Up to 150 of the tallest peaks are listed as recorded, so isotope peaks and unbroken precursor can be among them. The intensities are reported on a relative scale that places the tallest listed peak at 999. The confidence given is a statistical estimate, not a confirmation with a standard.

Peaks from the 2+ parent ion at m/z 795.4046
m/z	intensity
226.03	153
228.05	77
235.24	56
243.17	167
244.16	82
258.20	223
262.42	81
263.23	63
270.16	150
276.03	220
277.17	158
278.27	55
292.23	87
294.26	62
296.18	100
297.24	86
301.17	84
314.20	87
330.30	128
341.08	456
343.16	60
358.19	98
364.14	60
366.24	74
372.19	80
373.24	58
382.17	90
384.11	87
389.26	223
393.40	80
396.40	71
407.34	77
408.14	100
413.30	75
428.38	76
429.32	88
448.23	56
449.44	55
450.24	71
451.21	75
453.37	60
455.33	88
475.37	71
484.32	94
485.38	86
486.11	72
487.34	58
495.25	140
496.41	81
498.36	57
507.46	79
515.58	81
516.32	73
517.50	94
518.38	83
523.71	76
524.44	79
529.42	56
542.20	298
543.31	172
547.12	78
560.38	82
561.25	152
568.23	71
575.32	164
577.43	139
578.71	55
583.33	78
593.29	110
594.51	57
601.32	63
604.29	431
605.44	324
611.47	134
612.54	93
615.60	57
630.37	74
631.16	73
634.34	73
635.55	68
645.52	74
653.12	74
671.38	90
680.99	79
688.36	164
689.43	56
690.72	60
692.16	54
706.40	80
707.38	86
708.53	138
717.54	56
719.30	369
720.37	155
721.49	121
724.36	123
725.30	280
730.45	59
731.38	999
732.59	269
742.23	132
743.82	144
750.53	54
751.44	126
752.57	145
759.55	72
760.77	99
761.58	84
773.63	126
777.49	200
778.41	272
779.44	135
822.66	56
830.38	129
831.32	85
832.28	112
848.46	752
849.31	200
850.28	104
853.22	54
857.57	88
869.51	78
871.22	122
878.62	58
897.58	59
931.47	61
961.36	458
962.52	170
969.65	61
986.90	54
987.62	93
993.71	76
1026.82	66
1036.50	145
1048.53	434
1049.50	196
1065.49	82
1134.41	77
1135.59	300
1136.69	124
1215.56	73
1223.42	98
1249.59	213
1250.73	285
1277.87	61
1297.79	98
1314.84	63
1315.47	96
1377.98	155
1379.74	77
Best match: IVQNSSLEDSQIEK
Confidence: 0.99
Modifications: none
Chemical formula: C66H112N18O27
Theoretical neutral mass: 1588.7944 Da
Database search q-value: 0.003
Source protein: Cytochrome b-c1 complex subunit 1, mitochondrial (Uqcrc1, Q9CZ13)
Protein positions: 150-163
Precursor neutral mass: 1588.795 Da
Termini: one end was not made by the enzyme
Order taken from the database: I1-Q3, S10-Q11, E13-K14
Marked peaks: 276.03 y2, 389.26 y3, 604.29 y5, 719.30 y6, 848.46 y7, 961.36 y8, 1048.53 y9, 1135.59 y10, 1249.59 y11, 341.08 b3, 455.33 b4, 542.20 b5, 742.23 b7, 871.22 b8, 372.19 y3-NH3, 830.38 y7-H2O, 724.36 b7-H2O, 725.30 b7-NH3, 601.32 a6, 720.37 y6 13C, 831.32 y7-H2O 13C, 849.31 y7 13C, 962.52 y8 13C, 1049.50 y9 13C, 1136.69 y10 13C

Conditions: Sampled organism(s): Mus musculus. Proteins were digested with trypsin. The mass spectrometer used was LTQ Orbitrap Elite, with CID as the fragmentation method. Fragment masses are of low resolution, good to about 0.5 m/z.